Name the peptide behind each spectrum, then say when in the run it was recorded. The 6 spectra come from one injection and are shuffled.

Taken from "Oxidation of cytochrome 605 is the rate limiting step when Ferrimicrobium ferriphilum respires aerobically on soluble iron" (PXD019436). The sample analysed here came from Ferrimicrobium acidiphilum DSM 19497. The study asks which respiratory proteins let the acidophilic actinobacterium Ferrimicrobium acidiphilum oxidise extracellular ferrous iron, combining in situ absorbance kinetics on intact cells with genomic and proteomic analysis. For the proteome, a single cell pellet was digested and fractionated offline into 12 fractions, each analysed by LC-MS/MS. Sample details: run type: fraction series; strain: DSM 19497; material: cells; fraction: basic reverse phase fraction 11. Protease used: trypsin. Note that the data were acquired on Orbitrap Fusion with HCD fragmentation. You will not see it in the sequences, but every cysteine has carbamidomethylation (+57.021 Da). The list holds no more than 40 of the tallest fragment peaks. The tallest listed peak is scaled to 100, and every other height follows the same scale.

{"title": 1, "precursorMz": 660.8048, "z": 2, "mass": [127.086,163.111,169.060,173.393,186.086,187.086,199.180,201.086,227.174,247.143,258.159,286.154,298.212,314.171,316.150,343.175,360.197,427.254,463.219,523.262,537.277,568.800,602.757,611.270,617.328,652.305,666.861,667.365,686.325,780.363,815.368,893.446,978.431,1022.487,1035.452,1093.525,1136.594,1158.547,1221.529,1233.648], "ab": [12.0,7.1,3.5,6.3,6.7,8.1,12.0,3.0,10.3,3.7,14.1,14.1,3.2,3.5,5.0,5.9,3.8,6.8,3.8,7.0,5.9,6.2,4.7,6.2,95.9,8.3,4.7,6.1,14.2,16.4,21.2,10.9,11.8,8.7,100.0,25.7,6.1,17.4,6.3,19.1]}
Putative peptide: VWGYEYYGGAR
Confidence in the match: 99%
Fragment assignments: {"int. GGA": 186.086, "a2": 258.159, "b2": 286.154, "b3": 343.175, "y4": 360.197, "y5": 523.262, "y10-NH3++": 602.757, "y10++": 611.270, "y6": 686.325, "y7": 815.368, "y8": 978.431, "y9": 1035.452, "y10": 1221.529}
Apparently also in the isolation window: ILAEIQDGSFAR (2+), giving b2 227.174, b3 298.212, b4 427.254, y5 537.277, y6 652.305, y7 780.363, y8 893.446, y9 1022.487, y10 1093.525
RT: 30.6 min

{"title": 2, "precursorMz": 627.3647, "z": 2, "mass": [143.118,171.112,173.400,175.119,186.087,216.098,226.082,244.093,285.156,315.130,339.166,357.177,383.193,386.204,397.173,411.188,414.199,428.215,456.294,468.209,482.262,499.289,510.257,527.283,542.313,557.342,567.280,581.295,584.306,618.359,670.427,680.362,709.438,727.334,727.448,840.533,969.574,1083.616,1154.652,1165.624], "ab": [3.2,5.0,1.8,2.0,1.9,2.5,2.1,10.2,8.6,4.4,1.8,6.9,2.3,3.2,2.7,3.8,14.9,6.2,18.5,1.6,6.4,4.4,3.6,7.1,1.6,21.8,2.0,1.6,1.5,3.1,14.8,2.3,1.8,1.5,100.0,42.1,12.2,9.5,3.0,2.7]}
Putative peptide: VANELGLTPLAR
Confidence in the match: 99%
Fragment assignments: {"a2": 143.118, "b2": 171.112, "y1": 175.119, "int. AN": 186.087, "int. NE-CO": 216.098, "int. NE-H2O": 226.082, "int. NE": 244.093, "b3": 285.156, "int. ANE": 315.130, "int. NEL-H2O": 339.166, "int. NEL": 357.177, "a4": 386.204, "b4-NH3": 397.173, "b4": 414.199, "int. ANEL": 428.215, "y4": 456.294, "a5": 499.289, "b5-NH3": 510.257, "b5": 527.283, "y10++": 542.313, "y5": 557.342, "b6-NH3": 567.280, "b6": 584.306, "precursor-H2O++": 618.359, "y6": 670.427, "b7-NH3": 680.362, "y7-H2O": 709.438, "y7": 727.448, "y8": 840.533, "y9": 969.574, "y10": 1083.616, "y11": 1154.652}
RT: 30.8 min

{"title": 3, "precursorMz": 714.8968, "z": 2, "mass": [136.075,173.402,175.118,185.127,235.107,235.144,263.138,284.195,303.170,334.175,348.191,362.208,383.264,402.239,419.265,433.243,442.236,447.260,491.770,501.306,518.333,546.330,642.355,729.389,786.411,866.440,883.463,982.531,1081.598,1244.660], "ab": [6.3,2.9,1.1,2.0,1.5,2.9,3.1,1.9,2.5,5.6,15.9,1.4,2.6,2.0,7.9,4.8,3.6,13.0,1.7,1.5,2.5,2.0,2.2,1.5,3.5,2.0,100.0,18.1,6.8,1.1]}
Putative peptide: LAYVVPGSPAIGER
Confidence in the match: 99%
Fragment assignments: {"Imm-Y": 136.075, "y1": 175.118, "b2": 185.127, "int. AY": 235.107, "int. YV-CO": 235.144, "int. YV": 263.138, "int. AYV": 334.175, "b3": 348.191, "int. YVV": 362.208, "a4": 419.265, "int. AYVV": 433.243, "y9++": 442.236, "b4": 447.260, "y10++": 491.770, "a5": 518.333, "b5": 546.330, "y6": 642.355, "y7": 729.389, "y8": 786.411, "y9-NH3": 866.440, "y9": 883.463, "y10": 982.531, "y11": 1081.598, "y12": 1244.660}
RT: 30.8 min

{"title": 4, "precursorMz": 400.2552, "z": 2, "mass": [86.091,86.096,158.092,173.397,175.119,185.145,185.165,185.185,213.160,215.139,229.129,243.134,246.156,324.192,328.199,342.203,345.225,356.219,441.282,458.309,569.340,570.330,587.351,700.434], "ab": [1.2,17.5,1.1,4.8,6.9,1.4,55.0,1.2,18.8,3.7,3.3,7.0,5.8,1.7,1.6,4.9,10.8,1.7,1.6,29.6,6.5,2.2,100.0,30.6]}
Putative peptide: VLELVAR
Confidence in the match: 99%
Fragment assignments: {"Imm-L/I": 86.096, "y1-NH3": 158.092, "y1": 175.119, "a2": 185.165, "b2": 213.160, "int. LE-CO": 215.139, "y2-NH3": 229.129, "int. LE": 243.134, "y2": 246.156, "b3-H2O": 324.192, "y3-NH3": 328.199, "b3": 342.203, "y3": 345.225, "int. LEL": 356.219, "y4-NH3": 441.282, "y4": 458.309, "y5-H2O": 569.340, "y5-NH3": 570.330, "y5": 587.351, "y6": 700.434}
RT: 26.3 min

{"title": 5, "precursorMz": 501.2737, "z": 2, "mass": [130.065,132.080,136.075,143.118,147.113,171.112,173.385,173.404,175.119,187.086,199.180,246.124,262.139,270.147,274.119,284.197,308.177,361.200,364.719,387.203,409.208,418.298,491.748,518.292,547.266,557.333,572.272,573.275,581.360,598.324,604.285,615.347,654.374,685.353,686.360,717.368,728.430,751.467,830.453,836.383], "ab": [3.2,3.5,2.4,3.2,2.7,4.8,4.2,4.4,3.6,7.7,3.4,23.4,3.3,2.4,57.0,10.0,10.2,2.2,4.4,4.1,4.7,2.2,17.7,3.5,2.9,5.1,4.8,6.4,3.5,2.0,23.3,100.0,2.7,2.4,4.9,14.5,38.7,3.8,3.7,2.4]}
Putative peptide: SWLPTLER
Confidence in the match: 95%
Fragment assignments: {"y1": 175.119, "a2": 246.124, "b2": 274.119, "y5++": 308.177, "y6++": 364.719, "b3": 387.203, "y4": 518.292, "y5-NH3": 598.324, "y5": 615.347, "y6": 728.430}
RT: 33.4 min

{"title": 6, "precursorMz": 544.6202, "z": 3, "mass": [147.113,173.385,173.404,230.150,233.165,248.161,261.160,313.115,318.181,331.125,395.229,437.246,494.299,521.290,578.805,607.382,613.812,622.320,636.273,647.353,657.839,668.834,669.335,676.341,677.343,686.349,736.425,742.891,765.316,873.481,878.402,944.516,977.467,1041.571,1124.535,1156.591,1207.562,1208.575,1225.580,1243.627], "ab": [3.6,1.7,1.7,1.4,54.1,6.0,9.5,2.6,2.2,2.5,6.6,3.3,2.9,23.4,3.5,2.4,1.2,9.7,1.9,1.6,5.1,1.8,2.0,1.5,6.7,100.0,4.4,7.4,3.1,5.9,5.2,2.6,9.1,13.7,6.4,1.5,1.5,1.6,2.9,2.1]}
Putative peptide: FIGASDPAHEIVFTK
Confidence in the match: 99%
Fragment assignments: {"y1": 147.113, "y2-H2O": 230.150, "a2": 233.165, "y2": 248.161, "b2": 261.160, "b3": 318.181, "int. GASD": 331.125, "y3": 395.229, "y7++": 437.246, "y4": 494.299, "y9++": 521.290, "y10++": 578.805, "y5": 607.382, "y11-NH3++": 613.812, "y11++": 622.320, "int. PAHEIV": 647.353, "y12++": 657.839, "y13-H2O++": 677.343, "y13++": 686.349, "y6": 736.425, "y14++": 742.891, "y7": 873.481, "y8": 944.516, "y9": 1041.571, "y10": 1156.591, "y11": 1243.627}
RT: 30.1 min